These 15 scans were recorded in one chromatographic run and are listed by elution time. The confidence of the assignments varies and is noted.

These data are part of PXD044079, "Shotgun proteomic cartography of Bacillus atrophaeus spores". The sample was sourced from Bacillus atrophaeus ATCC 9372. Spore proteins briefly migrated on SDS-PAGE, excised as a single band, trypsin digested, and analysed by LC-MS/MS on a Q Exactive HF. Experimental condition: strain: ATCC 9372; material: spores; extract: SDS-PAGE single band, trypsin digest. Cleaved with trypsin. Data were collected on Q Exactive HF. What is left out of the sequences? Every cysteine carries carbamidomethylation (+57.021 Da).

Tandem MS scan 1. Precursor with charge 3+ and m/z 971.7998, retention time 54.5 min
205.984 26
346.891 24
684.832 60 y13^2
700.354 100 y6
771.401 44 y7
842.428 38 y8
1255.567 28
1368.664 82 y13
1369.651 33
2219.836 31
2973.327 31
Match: IVDSGVQQQTNM[Oxidation]PEPQTAEAAPQQAEK selected as M+2 (60%); or something unlisted (40%)

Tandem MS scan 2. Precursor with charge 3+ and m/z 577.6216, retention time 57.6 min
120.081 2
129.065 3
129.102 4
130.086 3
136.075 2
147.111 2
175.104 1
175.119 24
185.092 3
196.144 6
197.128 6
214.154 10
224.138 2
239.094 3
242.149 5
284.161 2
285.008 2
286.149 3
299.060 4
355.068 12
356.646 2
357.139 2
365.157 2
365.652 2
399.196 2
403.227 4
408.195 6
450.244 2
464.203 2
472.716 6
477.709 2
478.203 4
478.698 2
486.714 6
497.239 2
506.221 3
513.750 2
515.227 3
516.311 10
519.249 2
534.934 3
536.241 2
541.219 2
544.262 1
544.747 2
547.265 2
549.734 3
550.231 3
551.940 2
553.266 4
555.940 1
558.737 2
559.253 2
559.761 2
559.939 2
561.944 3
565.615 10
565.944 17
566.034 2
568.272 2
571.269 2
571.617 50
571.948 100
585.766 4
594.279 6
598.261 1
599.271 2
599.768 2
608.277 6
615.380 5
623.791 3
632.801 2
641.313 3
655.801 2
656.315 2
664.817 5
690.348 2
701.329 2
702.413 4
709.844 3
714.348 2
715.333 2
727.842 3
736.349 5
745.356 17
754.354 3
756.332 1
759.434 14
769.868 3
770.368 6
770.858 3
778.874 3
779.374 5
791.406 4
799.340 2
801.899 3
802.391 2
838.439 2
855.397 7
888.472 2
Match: unidentified

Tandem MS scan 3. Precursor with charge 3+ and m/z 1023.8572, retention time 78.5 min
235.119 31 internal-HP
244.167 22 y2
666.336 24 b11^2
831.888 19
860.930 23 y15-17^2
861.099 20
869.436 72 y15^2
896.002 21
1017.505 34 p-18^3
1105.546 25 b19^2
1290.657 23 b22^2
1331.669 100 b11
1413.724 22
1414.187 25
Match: IREFGVYSELHPHTLTAEEIKEMNPK selected as M+1 (60%); or something unlisted (40%)

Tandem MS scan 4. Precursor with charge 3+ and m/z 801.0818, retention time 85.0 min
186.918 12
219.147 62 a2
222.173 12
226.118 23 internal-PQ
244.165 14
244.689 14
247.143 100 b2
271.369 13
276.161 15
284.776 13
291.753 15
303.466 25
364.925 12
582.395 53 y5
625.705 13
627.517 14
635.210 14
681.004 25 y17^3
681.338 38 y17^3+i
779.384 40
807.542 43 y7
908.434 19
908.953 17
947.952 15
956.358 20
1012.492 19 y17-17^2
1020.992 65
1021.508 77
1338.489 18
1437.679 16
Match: FVIPQNQDEEDFMPKPPIKK selected as M+1 (90%)

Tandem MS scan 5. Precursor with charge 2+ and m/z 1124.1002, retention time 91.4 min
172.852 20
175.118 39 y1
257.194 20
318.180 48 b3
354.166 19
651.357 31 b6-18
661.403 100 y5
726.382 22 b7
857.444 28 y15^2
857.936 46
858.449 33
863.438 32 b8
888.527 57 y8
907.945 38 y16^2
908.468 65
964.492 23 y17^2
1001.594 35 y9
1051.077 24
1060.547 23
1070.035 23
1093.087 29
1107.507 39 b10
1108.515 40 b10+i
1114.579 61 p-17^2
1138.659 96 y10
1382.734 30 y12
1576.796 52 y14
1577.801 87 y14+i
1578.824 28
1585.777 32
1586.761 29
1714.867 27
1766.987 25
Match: GLFITHGHEDHIGGIPYLLR selected as M+2 (90%)

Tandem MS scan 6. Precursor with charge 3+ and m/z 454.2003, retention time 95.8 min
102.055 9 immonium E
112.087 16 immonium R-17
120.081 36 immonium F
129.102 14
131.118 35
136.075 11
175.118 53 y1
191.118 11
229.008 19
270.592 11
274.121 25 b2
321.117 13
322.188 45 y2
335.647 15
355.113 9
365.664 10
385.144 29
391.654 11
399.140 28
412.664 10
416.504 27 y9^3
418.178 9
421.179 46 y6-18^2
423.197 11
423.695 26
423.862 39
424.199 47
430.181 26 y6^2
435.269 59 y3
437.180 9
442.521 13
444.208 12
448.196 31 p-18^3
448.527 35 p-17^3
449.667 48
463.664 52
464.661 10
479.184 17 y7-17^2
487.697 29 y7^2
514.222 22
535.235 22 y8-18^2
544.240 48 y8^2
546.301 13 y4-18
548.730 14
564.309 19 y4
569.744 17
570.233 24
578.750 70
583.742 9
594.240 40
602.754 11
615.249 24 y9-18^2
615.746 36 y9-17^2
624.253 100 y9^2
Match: LCLDEQEIFR, carrying a calcium ion in place of two protons (+37.947 Da) at an undetermined site (90%)

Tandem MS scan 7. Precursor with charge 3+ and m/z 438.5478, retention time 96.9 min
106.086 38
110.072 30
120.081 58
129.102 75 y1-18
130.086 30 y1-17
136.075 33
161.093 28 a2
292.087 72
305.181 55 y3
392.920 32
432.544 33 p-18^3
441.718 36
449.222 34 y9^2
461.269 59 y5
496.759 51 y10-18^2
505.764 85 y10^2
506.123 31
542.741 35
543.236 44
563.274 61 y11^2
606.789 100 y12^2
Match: TSDLGDLIGVTGK and a calcium ion in place of two protons (+37.947 Da), position not fixed by the fragments (90%)

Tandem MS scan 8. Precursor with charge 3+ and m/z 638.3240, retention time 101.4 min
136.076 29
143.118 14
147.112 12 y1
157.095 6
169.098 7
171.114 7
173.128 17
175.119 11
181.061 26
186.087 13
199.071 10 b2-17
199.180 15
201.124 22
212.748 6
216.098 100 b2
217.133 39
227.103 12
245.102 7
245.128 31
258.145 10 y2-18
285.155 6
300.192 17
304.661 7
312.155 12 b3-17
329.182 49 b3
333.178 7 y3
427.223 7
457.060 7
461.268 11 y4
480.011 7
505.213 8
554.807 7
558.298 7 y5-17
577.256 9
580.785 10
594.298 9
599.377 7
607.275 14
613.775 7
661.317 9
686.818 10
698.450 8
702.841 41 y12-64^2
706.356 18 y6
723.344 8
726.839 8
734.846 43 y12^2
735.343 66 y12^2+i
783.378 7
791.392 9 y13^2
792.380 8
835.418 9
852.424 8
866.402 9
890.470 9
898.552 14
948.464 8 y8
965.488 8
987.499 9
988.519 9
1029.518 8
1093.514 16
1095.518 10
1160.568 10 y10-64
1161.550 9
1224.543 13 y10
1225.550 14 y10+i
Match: SQLIPFM[Oxidation]EELMNKGEK selected as M+3 (50%); or SQLIPFMEELM[Oxidation]NKGEK selected as M+3 (45%)

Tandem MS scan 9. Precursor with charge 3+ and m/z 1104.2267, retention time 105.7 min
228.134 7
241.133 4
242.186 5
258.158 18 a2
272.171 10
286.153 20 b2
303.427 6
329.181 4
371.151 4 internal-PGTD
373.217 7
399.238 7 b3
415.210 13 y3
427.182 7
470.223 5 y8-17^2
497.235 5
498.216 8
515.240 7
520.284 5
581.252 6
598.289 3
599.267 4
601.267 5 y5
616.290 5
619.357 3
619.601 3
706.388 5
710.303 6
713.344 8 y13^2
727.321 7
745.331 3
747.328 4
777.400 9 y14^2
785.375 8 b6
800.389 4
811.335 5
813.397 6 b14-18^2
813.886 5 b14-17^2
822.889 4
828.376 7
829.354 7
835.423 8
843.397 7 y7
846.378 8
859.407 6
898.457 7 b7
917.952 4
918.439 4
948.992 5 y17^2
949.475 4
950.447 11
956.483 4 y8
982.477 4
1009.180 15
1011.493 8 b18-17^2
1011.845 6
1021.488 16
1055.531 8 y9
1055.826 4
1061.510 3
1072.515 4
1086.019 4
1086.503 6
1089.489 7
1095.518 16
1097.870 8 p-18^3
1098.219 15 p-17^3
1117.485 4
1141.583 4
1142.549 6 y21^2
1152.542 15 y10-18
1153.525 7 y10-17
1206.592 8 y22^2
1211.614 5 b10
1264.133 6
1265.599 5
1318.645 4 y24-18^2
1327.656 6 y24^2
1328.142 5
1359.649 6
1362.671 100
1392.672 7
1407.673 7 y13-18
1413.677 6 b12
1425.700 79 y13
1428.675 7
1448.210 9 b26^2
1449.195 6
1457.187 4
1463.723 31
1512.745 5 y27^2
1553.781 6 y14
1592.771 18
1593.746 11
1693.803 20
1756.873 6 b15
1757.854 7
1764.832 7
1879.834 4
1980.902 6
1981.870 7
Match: WVIQEEIKNASDETLKPGTDVIIEADHMK selected as M+1 (90%)

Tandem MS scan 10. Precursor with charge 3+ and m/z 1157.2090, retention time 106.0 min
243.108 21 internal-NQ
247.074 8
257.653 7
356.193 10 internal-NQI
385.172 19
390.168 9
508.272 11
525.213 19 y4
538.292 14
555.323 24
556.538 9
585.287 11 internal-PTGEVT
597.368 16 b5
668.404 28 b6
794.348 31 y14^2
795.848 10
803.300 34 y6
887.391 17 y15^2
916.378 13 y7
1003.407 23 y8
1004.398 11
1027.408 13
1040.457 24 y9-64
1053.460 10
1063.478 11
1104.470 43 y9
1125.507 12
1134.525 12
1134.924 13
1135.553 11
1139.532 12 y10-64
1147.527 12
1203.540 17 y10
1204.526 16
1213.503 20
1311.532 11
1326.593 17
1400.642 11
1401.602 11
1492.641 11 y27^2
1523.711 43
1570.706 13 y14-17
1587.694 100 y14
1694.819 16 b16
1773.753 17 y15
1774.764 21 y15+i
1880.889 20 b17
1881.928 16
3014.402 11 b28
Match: IKNQIAPGTEGGYTTYWPTGEVTSIYDACM[Oxidation]K selected as M+2 (90%)

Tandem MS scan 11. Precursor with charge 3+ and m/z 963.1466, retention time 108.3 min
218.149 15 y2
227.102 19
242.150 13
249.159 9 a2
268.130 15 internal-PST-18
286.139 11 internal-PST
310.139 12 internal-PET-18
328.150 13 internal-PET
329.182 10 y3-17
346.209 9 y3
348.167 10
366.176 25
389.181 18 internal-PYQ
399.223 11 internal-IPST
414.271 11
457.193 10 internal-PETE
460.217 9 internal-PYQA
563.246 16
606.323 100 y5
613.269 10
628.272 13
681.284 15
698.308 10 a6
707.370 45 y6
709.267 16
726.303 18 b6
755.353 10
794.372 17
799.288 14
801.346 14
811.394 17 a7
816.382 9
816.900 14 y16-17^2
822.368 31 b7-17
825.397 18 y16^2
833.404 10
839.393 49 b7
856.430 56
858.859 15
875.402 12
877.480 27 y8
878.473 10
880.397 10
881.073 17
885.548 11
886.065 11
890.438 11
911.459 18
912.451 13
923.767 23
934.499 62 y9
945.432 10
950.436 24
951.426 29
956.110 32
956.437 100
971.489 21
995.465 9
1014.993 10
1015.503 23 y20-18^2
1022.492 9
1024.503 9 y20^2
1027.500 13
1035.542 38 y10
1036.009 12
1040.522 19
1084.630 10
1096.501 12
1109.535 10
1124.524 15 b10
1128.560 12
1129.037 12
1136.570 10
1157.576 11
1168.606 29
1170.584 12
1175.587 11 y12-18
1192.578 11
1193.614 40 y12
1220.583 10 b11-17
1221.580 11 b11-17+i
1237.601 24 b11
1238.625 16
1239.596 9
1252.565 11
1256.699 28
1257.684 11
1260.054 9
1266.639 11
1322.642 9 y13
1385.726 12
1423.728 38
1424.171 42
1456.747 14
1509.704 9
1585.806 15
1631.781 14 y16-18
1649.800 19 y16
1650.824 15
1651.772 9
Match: LYGYDNIPSTLPETEGTTGGLTPYQAK selected as M+1 (90%)

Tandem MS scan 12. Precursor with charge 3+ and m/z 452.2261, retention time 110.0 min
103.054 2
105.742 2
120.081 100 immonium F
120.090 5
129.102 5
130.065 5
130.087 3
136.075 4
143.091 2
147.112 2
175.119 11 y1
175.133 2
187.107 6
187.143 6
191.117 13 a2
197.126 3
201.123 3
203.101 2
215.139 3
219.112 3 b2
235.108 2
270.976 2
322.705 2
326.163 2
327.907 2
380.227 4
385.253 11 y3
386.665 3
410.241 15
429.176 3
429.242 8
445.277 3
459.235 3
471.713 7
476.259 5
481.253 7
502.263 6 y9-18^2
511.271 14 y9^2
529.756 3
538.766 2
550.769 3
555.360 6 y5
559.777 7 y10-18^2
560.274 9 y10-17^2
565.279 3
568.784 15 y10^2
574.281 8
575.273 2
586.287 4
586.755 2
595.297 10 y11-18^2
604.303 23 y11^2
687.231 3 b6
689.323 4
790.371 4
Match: FADSDLIGLPIR plus a calcium ion in place of two protons (+37.947 Da), site not determined (90%)

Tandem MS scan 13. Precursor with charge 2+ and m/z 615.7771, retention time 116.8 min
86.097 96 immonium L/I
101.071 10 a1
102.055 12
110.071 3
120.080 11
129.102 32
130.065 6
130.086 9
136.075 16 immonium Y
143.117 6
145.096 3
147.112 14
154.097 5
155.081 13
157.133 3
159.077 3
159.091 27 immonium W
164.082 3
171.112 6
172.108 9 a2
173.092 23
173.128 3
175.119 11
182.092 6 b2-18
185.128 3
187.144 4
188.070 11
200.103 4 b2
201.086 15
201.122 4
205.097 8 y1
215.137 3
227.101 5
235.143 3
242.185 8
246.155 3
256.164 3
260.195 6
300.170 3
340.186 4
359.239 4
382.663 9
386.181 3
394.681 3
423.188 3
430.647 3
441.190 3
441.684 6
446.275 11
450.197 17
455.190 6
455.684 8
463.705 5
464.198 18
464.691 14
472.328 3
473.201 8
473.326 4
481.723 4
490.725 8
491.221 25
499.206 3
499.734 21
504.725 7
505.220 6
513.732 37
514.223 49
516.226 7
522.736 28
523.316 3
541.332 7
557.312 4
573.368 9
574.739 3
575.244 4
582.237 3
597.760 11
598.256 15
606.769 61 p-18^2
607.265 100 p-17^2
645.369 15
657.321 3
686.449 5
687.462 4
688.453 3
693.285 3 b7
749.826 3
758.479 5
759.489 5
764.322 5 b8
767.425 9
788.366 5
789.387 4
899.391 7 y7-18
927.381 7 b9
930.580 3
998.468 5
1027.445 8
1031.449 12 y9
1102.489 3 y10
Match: QAGGEVLAYVW + a calcium ion in place of two protons (+37.947 Da) (site open) (30%); or something unlisted (70%)

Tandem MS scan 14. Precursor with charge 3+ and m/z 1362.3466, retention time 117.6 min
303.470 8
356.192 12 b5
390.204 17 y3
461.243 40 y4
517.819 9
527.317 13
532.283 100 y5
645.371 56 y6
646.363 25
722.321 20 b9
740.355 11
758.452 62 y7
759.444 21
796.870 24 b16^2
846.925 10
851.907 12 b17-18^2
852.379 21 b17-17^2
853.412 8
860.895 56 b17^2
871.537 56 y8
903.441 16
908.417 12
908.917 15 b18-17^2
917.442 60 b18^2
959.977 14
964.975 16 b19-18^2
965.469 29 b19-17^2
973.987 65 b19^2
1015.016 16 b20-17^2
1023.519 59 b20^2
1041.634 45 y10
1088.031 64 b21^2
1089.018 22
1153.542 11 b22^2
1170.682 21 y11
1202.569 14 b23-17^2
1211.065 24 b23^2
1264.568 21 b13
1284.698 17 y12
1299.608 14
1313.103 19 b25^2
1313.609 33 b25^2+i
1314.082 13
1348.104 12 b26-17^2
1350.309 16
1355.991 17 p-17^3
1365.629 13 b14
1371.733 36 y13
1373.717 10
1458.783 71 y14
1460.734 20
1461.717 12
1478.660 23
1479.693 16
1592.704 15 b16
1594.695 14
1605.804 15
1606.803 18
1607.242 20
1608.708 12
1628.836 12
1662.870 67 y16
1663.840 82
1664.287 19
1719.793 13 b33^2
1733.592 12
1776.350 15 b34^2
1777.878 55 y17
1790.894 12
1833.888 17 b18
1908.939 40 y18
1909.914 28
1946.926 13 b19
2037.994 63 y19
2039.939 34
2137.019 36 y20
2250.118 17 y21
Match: GAGLGGGHDEREQTLNQLLVEMDGFSSNEGIIIIAATNR selected as M+2 (99%)

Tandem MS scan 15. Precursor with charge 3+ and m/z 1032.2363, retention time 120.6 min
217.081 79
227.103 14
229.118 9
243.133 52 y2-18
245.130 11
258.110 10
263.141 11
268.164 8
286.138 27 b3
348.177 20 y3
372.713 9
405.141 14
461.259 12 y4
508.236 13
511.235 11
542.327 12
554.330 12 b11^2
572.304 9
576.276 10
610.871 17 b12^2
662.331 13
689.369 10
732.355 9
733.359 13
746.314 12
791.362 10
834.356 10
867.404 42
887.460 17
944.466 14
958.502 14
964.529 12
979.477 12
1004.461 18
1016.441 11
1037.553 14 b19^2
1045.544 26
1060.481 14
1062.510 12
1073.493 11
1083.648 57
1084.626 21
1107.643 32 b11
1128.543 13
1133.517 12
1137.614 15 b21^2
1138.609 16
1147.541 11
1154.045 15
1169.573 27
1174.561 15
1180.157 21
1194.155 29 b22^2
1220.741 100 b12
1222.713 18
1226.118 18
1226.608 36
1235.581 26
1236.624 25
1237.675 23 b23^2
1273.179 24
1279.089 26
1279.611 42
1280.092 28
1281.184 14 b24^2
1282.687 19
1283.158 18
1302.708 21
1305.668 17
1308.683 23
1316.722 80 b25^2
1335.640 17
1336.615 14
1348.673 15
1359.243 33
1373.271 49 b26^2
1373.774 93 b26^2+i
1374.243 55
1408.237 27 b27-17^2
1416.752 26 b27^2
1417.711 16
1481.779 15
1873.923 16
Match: GLDVGSVRLPLIPLNEDERLSLSSAISEL selected as M+2 (90%)